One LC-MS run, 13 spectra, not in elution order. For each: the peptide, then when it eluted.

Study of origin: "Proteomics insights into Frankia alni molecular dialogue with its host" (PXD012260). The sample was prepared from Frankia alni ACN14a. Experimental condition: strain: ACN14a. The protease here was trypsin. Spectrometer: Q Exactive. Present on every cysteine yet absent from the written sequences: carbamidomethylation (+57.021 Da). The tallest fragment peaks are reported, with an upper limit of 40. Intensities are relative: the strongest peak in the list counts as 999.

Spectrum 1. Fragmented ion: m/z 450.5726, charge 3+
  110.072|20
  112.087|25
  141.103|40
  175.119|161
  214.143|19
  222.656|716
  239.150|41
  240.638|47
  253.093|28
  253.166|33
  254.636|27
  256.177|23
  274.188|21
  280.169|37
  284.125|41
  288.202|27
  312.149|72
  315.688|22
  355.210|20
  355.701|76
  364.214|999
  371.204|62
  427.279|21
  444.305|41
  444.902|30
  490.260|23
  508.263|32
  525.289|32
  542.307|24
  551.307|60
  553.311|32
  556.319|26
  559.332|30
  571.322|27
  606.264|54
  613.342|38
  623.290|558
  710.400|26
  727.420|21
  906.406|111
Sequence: VRDHDPADIRR
How sure: high, 99%
Labelled peaks: 175.119 is y(1); 444.305 is y(3); 222.656 is y(3) 2+; 559.332 is y(4); 280.169 is y(4) 2+; 315.688 is y(5) 2+; 727.420 is y(6); 364.214 is y(6) 2+; 490.260 is y(8) 2+; 256.177 is b(2); 371.204 is b(3); 508.263 is b(4); 254.636 is b(4) 2+; 623.290 is b(5); 312.149 is b(5) 2+; 906.406 is b(8); 427.279 is y(3)-NH3; 214.143 is y(3)-NH3 2+; 542.307 is y(4)-NH3; 613.342 is y(5)-NH3; 710.400 is y(6)-NH3; 355.210 is y(6)-H2O 2+; 355.701 is y(6)-NH3 2+; 239.150 is b(2)-NH3; 606.264 is b(5)-NH3; 444.902 is precursor-NH3 3+; 253.093 is internal DH; 284.125 is internal DPA; 553.311 is internal PADIR; 110.072 is imm H; 112.087 is imm R-NH3
RT (min): 9.1

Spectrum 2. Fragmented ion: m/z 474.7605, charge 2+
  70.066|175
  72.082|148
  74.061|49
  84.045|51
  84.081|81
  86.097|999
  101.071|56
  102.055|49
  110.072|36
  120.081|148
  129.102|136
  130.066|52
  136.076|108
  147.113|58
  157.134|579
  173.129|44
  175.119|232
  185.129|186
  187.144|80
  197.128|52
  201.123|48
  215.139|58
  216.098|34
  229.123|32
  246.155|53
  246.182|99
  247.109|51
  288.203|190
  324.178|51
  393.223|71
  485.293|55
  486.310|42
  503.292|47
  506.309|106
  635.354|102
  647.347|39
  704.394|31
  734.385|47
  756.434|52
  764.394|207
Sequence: ITSPFDLR
How sure: fairly high, 95%
Labelled peaks: 175.119 is y(1); 288.203 is y(2); 647.347 is y(5); 324.178 is y(5) 2+; 734.385 is y(6); 215.139 is b(2); 197.128 is b(2)-H2O; 187.144 is a(2); 70.066 is imm P; 74.061 is imm T; 86.097 is imm L/I; 120.081 is imm F
RT (min): 47.1

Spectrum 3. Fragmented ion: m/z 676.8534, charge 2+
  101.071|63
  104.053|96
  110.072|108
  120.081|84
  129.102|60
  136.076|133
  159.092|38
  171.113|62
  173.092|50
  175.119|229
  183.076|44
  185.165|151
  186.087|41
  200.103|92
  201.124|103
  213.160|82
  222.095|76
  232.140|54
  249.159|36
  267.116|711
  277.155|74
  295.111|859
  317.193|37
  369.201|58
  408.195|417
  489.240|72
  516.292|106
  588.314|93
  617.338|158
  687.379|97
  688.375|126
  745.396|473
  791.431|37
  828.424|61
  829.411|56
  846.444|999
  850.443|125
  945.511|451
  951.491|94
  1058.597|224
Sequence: MYLVTGATGNIGR
How sure: high, 99%
Labelled peaks: 175.119 is y(1); 232.140 is y(2); 516.292 is y(5); 617.338 is y(6); 688.375 is y(7); 745.396 is y(8); 846.444 is y(9); 945.511 is y(10); 1058.597 is y(11); 295.111 is b(2); 408.195 is b(3); 829.411 is y(9)-NH3; 267.116 is a(2); 171.113 is internal IG; 173.092 is internal AT; 185.165 is internal LV-CO; 201.124 is internal VT; 213.160 is internal LV; 249.159 is internal YL-CO; 277.155 is internal YL; 104.053 is imm M; 136.076 is imm Y
RT (min): 42.5

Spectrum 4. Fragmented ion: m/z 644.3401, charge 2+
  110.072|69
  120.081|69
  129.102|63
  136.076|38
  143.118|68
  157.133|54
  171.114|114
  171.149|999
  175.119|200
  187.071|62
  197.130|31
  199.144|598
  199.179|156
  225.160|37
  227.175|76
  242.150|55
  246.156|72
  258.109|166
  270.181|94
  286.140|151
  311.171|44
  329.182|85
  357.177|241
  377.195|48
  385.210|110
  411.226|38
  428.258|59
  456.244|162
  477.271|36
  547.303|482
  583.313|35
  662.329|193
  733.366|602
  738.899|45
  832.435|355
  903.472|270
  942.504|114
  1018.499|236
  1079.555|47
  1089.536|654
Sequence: VVADAVADGLMAR
How sure: high, 99%
Labelled peaks: 175.119 is y(1); 246.156 is y(2); 377.195 is y(3); 547.303 is y(5); 662.329 is y(6); 733.366 is y(7); 832.435 is y(8); 903.472 is y(9); 1018.499 is y(10); 1089.536 is y(11); 199.144 is b(2); 270.181 is b(3); 385.210 is b(4); 456.244 is b(5); 171.149 is a(2); 143.118 is internal VA-CO; 171.114 is internal VA; 187.071 is internal AD; 242.150 is internal AVA; 258.109 is internal ADA; 286.140 is internal VAD; 357.177 is internal VADA
RT (min): 45.5

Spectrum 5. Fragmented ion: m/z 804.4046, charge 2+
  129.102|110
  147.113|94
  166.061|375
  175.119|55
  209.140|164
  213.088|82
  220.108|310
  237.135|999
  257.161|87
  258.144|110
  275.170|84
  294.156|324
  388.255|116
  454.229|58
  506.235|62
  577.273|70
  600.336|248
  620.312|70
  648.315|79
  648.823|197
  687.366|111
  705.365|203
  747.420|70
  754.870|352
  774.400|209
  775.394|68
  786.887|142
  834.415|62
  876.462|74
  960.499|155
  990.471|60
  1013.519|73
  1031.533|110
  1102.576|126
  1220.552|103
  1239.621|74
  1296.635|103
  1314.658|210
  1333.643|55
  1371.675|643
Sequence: VHGPDAASVSSPDLQK
How sure: high, 99%
Labelled peaks: 147.113 is y(1); 275.170 is y(2); 388.255 is y(3); 600.336 is y(5); 687.366 is y(6); 774.400 is y(7); 960.499 is y(9); 1031.533 is y(10); 1102.576 is y(11); 1314.658 is y(13); 1371.675 is y(14); 754.870 is y(15) 2+; 237.135 is b(2); 294.156 is b(3); 506.235 is b(5); 577.273 is b(6); 648.315 is b(7); 834.415 is b(9); 1220.552 is b(13); 1333.643 is b(14); 129.102 is y(1)-H2O; 257.161 is y(2)-H2O; 258.144 is y(2)-NH3; 1013.519 is y(10)-H2O; 1296.635 is y(13)-H2O; 648.823 is y(13)-H2O 2+; 990.471 is b(11)-H2O; 209.140 is a(2); 620.312 is a(7); 213.088 is internal PD; 454.229 is internal PDLQ
RT (min): 24.4

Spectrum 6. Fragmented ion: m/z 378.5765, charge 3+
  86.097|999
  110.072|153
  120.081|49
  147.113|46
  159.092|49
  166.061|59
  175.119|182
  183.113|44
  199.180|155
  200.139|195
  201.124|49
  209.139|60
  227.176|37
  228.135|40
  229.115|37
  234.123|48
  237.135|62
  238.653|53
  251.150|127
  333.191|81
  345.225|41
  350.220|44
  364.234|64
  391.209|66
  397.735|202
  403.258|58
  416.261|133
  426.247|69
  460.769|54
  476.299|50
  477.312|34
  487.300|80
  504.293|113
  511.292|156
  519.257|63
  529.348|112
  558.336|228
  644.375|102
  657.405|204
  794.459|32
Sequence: LLIHVAAGLAR
How sure: high, 99%
Labelled peaks: 175.119 is y(1); 416.261 is y(4); 487.300 is y(5); 558.336 is y(6); 657.405 is y(7); 794.459 is y(8); 397.735 is y(8) 2+; 227.176 is b(2); 199.180 is a(2); 209.139 is internal HV-CO; 237.135 is internal HV; 251.150 is internal IH; 350.220 is internal IHV; 364.234 is internal LIH; 86.097 is imm L/I; 110.072 is imm H
RT (min): 39.1

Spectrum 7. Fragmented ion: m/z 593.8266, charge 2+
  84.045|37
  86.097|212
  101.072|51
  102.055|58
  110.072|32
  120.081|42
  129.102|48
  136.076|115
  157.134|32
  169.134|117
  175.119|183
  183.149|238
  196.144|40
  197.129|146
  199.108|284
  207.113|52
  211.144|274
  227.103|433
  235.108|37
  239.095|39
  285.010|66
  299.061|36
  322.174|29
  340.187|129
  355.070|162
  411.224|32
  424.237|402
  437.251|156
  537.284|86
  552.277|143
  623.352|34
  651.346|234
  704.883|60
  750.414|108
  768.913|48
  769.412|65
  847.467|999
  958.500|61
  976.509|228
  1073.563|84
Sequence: LPEPVVDYVR
How sure: high, 99%
Labelled peaks: 175.119 is y(1); 437.251 is y(3); 552.277 is y(4); 651.346 is y(5); 847.467 is y(7); 424.237 is y(7) 2+; 976.509 is y(8); 1073.563 is y(9); 537.284 is y(9) 2+; 211.144 is b(2); 340.187 is b(3); 958.500 is y(8)-H2O; 322.174 is b(3)-H2O; 183.149 is a(2); 169.134 is internal PV-CO; 197.129 is internal PV; 199.108 is internal PE-CO; 227.103 is internal PE; 411.224 is internal PVVD; 84.045 is imm E-H2O; 86.097 is imm L/I; 102.055 is imm E; 136.076 is imm Y
RT (min): 45.5

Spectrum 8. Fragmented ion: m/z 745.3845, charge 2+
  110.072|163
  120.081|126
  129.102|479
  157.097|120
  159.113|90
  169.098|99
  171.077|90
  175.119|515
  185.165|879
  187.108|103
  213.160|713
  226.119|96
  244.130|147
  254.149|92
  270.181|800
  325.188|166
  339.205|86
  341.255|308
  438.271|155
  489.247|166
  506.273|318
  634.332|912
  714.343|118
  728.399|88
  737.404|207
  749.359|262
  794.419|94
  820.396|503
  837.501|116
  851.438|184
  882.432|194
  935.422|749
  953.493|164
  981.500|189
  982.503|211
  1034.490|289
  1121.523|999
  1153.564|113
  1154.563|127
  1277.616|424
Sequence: LVGVSVDADGAPAYR
How sure: high, 99%
Labelled peaks: 175.119 is y(1); 506.273 is y(4); 634.332 is y(6); 749.359 is y(7); 820.396 is y(8); 935.422 is y(9); 1034.490 is y(10); 1121.523 is y(11); 1277.616 is y(13); 213.160 is b(2); 270.181 is b(3); 489.247 is y(4)-NH3; 438.271 is b(5)-H2O; 185.165 is a(2); 129.102 is internal VG-CO; 157.097 is internal VG; 159.113 is internal VS-CO; 169.098 is internal AP; 187.108 is internal VS; 226.119 is internal GAP; 244.130 is internal GVS
Probable co-eluting peptide: IRDEEAPAVVGGSTGGSASGLFR [z=3] - 714.343 is b(6); 794.419 is y(8); 851.438 is y(9); 882.432 is b(8); 981.500 is b(9); 1153.564 is y(13)
RT (min): 40.9

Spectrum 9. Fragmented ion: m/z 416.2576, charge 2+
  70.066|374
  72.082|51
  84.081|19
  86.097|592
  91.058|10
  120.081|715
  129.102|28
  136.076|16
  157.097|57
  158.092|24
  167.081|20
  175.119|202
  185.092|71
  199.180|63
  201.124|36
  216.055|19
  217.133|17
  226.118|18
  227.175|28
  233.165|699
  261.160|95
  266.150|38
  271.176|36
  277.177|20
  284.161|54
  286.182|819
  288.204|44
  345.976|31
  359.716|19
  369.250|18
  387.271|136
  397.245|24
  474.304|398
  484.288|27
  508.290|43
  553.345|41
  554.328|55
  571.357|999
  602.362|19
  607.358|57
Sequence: LFPSVLR
How sure: high, 99%
Labelled peaks: 175.119 is y(1); 288.204 is y(2); 387.271 is y(3); 474.304 is y(4); 571.357 is y(5); 286.182 is y(5) 2+; 359.716 is y(6) 2+; 261.160 is b(2); 158.092 is y(1)-NH3; 271.176 is y(2)-NH3; 553.345 is y(5)-H2O; 554.328 is y(5)-NH3; 277.177 is y(5)-H2O 2+; 233.165 is a(2); 157.097 is internal PS-CO; 167.081 is internal PS-H2O; 185.092 is internal PS; 266.150 is internal PSV-H2O; 284.161 is internal PSV; 397.245 is internal PSVL; 70.066 is imm P; 72.082 is imm V; 86.097 is imm L/I; 120.081 is imm F
RT (min): 45.4

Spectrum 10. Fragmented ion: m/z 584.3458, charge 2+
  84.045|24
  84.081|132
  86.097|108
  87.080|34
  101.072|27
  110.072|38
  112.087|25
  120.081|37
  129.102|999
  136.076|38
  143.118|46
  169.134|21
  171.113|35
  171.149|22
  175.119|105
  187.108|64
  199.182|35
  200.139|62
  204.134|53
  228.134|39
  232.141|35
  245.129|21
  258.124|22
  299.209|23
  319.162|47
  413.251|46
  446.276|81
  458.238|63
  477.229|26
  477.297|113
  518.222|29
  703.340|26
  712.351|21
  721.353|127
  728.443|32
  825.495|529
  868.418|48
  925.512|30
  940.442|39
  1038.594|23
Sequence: DVKPGNVLLGR
How sure: high, 99%
Labelled peaks: 175.119 is y(1); 232.141 is y(2); 728.443 is y(7); 825.495 is y(8); 413.251 is y(8) 2+; 477.297 is y(9) 2+; 187.108 is a(2); 84.081 is imm K-NH3; 86.097 is imm L/I; 112.087 is imm R-NH3
RT (min): 34.2

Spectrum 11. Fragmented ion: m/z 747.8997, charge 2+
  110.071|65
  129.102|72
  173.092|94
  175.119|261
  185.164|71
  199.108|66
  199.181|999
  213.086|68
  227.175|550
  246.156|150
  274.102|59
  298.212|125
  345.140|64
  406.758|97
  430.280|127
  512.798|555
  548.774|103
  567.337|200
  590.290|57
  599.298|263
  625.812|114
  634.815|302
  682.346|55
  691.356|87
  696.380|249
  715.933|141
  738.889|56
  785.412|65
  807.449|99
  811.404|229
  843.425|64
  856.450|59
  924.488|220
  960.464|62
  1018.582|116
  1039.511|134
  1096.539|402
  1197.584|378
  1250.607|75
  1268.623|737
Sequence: IIATGDLDEHAIAR
How sure: high, 99%
Labelled peaks: 175.119 is y(1); 246.156 is y(2); 430.280 is y(4); 567.337 is y(5); 696.380 is y(6); 811.404 is y(7); 924.488 is y(8); 1039.511 is y(9); 1096.539 is y(10); 548.774 is y(10) 2+; 1197.584 is y(11); 599.298 is y(11) 2+; 1268.623 is y(12); 634.815 is y(12) 2+; 691.356 is y(13) 2+; 227.175 is b(2); 298.212 is b(3); 590.290 is y(11)-H2O 2+; 1250.607 is y(12)-H2O; 625.812 is y(12)-H2O 2+; 682.346 is y(13)-H2O 2+; 199.181 is a(2); 738.889 is precursor-H2O 2+; 173.092 is internal AT; 274.102 is internal TGD; 345.140 is internal ATGD; 110.071 is imm H
RT (min): 33.9

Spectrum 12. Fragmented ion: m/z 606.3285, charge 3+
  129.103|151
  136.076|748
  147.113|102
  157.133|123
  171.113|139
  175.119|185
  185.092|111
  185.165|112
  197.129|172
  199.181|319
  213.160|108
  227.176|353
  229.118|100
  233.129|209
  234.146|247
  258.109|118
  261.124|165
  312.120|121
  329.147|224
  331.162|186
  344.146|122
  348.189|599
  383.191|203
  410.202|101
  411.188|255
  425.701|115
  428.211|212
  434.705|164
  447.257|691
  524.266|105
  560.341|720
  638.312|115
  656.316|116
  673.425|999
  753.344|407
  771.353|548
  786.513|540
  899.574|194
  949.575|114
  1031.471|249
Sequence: QEAVLDDPYILIVNSK
How sure: high, 99%
Labelled peaks: 147.113 is y(1); 234.146 is y(2); 348.189 is y(3); 447.257 is y(4); 560.341 is y(5); 673.425 is y(6); 786.513 is y(7); 949.575 is y(8); 258.109 is b(2); 329.147 is b(3); 428.211 is b(4); 771.353 is b(7); 1031.471 is b(9); 129.103 is y(1)-H2O; 331.162 is y(3)-NH3; 312.120 is b(3)-NH3; 410.202 is b(4)-H2O; 411.188 is b(4)-NH3; 638.312 is b(6)-H2O; 753.344 is b(7)-H2O; 171.113 is internal AV; 185.165 is internal VL-CO; 199.181 is internal IL-CO; 213.160 is internal VL; 227.176 is internal IL; 229.118 is internal LD; 233.129 is internal PY-CO; 261.124 is internal PY; 344.146 is internal LDD; 136.076 is imm Y
RT (min): 56.5

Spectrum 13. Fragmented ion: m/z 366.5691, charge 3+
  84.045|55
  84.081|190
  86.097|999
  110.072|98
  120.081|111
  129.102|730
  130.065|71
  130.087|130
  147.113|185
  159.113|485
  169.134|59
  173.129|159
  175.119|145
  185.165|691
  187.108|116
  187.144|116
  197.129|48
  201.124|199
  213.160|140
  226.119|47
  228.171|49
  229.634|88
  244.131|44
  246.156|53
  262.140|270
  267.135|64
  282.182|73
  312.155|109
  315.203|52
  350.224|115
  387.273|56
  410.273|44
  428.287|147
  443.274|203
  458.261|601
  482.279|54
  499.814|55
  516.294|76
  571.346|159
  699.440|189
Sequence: VISVKIPVDK
How sure: high, 99%
Labelled peaks: 147.113 is y(1); 262.140 is y(2); 458.261 is y(4); 229.634 is y(4) 2+; 571.346 is y(5); 699.440 is y(6); 350.224 is y(6) 2+; 443.274 is y(8) 2+; 499.814 is y(9) 2+; 213.160 is b(2); 129.102 is y(1)-H2O; 130.087 is y(1)-NH3; 244.131 is y(2)-H2O; 282.182 is b(3)-H2O; 410.273 is b(8)-NH3 2+; 185.165 is a(2); 159.113 is internal SV-CO; 169.134 is internal PV-CO; 173.129 is internal IS-CO; 187.108 is internal SV; 197.129 is internal PV; 201.124 is internal IS; 228.171 is internal VK; 312.155 is internal PVD; 315.203 is internal SVK; 428.287 is internal ISVK; 84.081 is imm K-NH3; 86.097 is imm L/I
RT (min): 34.2